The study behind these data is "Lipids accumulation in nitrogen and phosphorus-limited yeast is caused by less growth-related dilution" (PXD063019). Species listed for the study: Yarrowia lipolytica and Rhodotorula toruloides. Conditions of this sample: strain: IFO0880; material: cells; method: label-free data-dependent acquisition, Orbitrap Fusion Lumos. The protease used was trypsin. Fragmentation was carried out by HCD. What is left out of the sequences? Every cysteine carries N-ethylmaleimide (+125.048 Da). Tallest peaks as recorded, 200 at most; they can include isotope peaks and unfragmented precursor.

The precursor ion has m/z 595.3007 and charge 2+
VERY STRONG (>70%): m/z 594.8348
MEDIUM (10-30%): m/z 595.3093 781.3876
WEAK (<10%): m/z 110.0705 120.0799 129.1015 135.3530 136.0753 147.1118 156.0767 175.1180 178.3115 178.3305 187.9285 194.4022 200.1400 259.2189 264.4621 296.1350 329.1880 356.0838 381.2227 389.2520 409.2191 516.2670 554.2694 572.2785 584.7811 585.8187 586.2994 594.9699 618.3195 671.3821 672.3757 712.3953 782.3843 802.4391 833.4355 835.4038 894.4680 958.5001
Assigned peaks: 110.0705 -> imm. H, 136.0753 -> imm. Y, 175.1180 -> y1, 296.1350 -> b3, 381.2227 -> a4, 389.2520 -> y3, 409.2191 -> b4, 516.2670 -> y9^2, 554.2694 -> b5-H2O, 572.2785 -> b5, 586.2994 -> p-H2O^2, 618.3195 -> y6, 781.3876 -> y7, 782.3843 -> y7 isotope, 894.4680 -> y8
Putative IDs:
1. TGHLYGGDITR - 99%
Molecular formula: C51H80N16O17
Error: -1.6 ppm
Explained intensity: 28%
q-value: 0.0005
Precursor neutral mass: 1188.587 Da
Termini: one end was not made by the enzyme